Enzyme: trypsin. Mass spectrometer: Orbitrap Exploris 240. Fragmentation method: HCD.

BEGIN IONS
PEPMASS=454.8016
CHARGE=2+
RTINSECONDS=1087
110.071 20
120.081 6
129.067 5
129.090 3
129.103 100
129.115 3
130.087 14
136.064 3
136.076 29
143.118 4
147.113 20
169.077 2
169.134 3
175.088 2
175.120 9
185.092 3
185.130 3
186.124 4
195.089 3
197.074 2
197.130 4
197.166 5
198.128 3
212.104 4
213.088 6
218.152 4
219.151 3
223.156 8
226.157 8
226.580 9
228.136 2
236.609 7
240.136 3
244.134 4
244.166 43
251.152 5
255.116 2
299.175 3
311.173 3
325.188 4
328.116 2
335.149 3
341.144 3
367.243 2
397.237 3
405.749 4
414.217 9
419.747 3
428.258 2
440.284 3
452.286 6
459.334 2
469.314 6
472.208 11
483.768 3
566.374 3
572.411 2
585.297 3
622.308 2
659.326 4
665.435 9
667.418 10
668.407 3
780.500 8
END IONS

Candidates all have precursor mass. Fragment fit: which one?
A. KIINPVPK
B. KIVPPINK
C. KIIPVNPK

A
The b and y ions that match come to 8 for A, 3 for B and 5 for C.

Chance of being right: 0.99
Matched peaks:
ion	m/z
y1-H2O	129.103
y2	244.166
y1	147.113
y1-NH3	130.087
y6	667.418
b6	665.435
b4-H2O++	226.157
y7	780.500
b4-NH3	452.286
b4	469.314
internal-INP	325.188
internal-NPV	311.173
b5	566.374
y4	440.284